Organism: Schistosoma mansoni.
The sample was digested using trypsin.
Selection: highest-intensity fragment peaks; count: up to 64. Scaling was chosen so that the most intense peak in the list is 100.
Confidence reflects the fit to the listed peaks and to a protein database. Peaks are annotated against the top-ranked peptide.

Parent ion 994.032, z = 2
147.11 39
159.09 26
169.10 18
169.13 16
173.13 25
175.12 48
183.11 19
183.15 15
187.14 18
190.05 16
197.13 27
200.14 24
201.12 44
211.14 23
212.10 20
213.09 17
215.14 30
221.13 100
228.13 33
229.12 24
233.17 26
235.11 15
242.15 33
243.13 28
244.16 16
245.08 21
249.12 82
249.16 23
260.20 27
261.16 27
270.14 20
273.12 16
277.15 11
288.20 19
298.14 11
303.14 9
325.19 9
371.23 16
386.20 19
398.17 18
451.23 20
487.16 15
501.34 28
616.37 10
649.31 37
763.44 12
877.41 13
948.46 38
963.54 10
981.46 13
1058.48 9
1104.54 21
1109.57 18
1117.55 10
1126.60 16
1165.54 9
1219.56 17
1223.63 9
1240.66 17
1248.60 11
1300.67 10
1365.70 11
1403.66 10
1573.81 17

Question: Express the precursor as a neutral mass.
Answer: (m/z − 1.00728) × 2 = 1986.049 Da.

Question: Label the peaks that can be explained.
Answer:
147.11 → y1
260.20 → y2
501.34 → y4
616.37 → y5
763.44 → y6
963.54 → y8
1126.60 → y9
1240.66 → y10
249.12 → b2
371.23 → y3-NH3
1223.63 → y10-NH3
221.13 → a2
273.12 → internal-SGQ
386.20 → internal-LSGQ

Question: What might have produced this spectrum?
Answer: TFLSGQINYSLFDLQLK (confident, 99%)